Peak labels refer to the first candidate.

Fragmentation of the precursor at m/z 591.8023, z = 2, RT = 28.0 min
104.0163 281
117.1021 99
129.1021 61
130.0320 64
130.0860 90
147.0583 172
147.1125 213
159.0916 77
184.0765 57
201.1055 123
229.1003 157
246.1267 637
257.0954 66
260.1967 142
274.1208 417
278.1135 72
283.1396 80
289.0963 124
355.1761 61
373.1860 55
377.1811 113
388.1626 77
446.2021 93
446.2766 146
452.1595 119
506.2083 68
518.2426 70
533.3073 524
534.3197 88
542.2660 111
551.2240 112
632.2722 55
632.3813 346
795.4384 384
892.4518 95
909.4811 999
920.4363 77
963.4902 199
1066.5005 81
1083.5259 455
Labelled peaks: y1+ 147.11, y2+ 260.20, y3+ 446.28, y4+ 533.31, y5+ 632.38, y6+ 795.44, y7+ 909.48, y8+ 1083.53, y8++ 542.27, b2+ 274.12, b3+ 388.16, b4+ 551.22, y1-H2O+ 129.10, y1-NH3+ 130.09, y7-NH3+ 892.45, y8-NH3+ 1066.50, a2+ 246.13, internal-NY 278.11, internal-C[Propionamide]N 289.10, internal-VSW-H2O 355.18, internal-VSW 373.19, internal-NYV 377.18, internal-C[Propionamide]NY 452.16, Imm-W 159.09
Ranking:
  VC[Propionamide]NYVSWIK (confidence 0.90)
Formula: C55H83N13O14S | Error: -0.2 ppm | Matched intensity: 76% | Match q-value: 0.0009 | From protein: Serine protease 1 (PRSS1, P00760) | Position in protein: 232-240 | Species: Bos taurus

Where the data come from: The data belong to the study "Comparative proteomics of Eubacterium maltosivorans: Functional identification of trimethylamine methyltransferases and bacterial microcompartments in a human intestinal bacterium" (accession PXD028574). The analysed material came from Eubacterium maltosivorans. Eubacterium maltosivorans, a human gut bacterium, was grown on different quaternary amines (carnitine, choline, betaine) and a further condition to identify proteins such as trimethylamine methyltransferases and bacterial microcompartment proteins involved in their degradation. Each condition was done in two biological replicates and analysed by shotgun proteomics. Recorded for this sample: material: cells; medium: basal medium with 2.5 g/L peptone and 2.5 g/L yeast extract; treatment: betaine; dose: 20 mM; time: late exponential phase. Digestion of the proteins employed trypsin. The fragmentation method was HCD, and the measurements were made on Orbitrap Exploris 480.